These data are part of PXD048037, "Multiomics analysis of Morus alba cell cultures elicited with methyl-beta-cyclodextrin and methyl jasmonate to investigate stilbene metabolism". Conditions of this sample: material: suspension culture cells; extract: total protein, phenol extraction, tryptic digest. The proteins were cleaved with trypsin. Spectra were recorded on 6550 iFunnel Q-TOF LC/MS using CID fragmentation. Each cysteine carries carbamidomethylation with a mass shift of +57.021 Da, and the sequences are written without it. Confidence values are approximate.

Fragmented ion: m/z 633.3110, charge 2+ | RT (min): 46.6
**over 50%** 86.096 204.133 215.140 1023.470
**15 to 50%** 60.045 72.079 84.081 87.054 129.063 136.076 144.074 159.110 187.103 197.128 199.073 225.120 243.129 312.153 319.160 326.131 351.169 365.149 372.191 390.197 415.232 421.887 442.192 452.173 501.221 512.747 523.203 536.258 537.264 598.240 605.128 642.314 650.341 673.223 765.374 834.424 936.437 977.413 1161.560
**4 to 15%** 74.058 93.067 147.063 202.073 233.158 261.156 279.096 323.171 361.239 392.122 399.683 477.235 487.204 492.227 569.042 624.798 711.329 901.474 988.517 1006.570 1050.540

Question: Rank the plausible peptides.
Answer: EISGNDIFADGK (90%)

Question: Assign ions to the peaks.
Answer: 204.13 (y2), 319.16 (y3), 390.20 (y4), 537.26 (y5), 650.34 (y6), 765.37 (y7), 936.44 (y9), 1023.47 (y10), 243.13 (b2), 501.22 (b5), 372.19 (y4-H2O), 225.12 (b2-H2O), 312.15 (b3-H2O), 598.24 (b6-H2O), 711.33 (b7-H2O), 215.14 (a2), 624.80 (precursor-NH3++), 60.05 (imm(S)), 84.08 (imm(K-NH3)), 86.10 (imm(L/I)), 87.05 (imm(N))

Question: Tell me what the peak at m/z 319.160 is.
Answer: Ion y3 is the peak at m/z 319.160: the last 3 residues (DGK), charge 1+.

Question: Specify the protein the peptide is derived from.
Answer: DUF4057 domain-containing protein (L484_021568, W9S3B2, Morus notabilis), residues 262 to 273.

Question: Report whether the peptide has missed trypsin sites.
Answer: None.

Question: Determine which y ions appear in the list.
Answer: y2, y3, y4, y5, y6, y7, y9 and y10.